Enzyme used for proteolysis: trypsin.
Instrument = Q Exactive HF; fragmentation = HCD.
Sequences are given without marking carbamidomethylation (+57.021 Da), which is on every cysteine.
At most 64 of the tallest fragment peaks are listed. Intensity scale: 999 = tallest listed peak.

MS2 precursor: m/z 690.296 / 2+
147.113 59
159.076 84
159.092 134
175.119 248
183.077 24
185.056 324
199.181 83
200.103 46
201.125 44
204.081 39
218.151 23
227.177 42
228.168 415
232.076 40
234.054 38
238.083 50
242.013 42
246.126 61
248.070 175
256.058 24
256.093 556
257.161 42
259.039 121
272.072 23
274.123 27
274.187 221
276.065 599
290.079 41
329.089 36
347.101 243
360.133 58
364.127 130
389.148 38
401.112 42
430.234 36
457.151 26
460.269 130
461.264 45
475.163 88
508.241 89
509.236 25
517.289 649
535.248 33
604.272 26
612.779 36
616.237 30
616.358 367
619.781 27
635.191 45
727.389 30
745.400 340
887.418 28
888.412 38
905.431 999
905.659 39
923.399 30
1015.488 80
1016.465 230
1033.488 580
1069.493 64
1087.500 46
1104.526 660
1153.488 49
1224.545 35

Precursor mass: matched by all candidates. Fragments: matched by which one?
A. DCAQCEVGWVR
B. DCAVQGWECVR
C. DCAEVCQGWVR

Option A: DCAQCEVGWVR. b and y ions that find a matching peak: 13 for A, 6 for B and 8 for C.

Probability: 0.99
Peaks accounted for: Imm-W = 159.092 | y1 = 175.119 | internal AQ = 200.103 | internal CA-CO = 204.081 | internal CA = 232.076 | a2 = 248.070 | y2-NH3 = 257.161 | internal CE-H2O = 272.072 | y2 = 274.187 | b2 = 276.065 | internal CE = 290.079 | b3-H2O = 329.089 | b3 = 347.101 | internal CAQ = 360.133 | internal CEV = 389.148 | b4-H2O = 457.151 | y3 = 460.269 | b4 = 475.163 | y8-H2O^2 = 508.241 | y4 = 517.289 | y5 = 616.358 | b5 = 635.191 | y6-H2O = 727.389 | y6 = 745.400 | y7-H2O = 887.418 | y7 = 905.431 | y8-H2O = 1015.488 | y8-NH3 = 1016.465 | y8 = 1033.488 | y9-NH3 = 1087.500 | y9 = 1104.526